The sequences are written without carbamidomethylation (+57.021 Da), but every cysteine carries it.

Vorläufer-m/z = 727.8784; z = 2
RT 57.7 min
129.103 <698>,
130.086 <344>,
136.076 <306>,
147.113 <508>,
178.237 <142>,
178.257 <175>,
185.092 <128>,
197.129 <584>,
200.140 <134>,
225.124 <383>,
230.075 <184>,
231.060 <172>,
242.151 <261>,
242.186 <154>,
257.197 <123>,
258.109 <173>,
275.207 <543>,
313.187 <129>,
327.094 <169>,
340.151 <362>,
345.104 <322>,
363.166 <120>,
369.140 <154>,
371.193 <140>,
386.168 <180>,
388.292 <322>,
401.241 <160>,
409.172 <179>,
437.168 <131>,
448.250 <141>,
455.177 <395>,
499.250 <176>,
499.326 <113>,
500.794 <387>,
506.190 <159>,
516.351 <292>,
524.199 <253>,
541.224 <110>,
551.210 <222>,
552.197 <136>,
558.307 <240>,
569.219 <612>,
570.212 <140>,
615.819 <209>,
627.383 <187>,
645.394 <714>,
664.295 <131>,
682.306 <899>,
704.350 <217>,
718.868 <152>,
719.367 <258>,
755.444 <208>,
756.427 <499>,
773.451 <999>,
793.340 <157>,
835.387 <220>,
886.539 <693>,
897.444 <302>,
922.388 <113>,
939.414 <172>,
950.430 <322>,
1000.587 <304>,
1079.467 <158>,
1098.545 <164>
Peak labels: y1-H2O = 129.103; y1-NH3 = 130.086; y1 = 147.113; a2 = 197.129; b2 = 225.124; DN internal = 230.075; DD internal = 231.060; LQ internal = 242.151; LK internal = 242.186; y2-H2O = 257.197; QE internal = 258.109; y2 = 275.207; b3 = 340.151; DDN internal = 345.104; LQE internal = 371.193; QEQ internal = 386.168; y3 = 388.292; b4-H2O = 437.168; b4 = 455.177; LQEQ internal = 499.250; y4-NH3 = 499.326; y8++ = 500.794; y4 = 516.351; a5 = 541.224; b5-H2O = 551.210; b5-NH3 = 552.197; y9++ = 558.307; b5 = 569.219; y10++ = 615.819; y5-H2O = 627.383; y5 = 645.394; b6-H2O = 664.295; b6 = 682.306; precursor-H2O++ = 718.868; precursor-NH3++ = 719.367; y6-H2O = 755.444; y6-NH3 = 756.427; y6 = 773.451; b7-NH3 = 793.340; y7 = 886.539; b8-NH3 = 922.388; b8 = 939.414; y8 = 1000.587
Best hit: (-17.03)-QLDDNLQEQLKK
Posterior probability: 99%
Also possible: -
PTMs: cyclisation to pyroglutamate on the N-terminus
Molecular formula: C62H103N17O23
Mass error: +0.7 ppm
Explained intensity: 78%
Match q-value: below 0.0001
Order not fixed by the main ion series: Q1-L2

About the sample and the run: Biological source: Moorella thermoacetica ATCC 39073. Sample conditions: strain: ATCC 39073. Peptides were generated by digestion with trypsin. Fragment spectra were generated by HCD and measured on Orbitrap Fusion Lumos.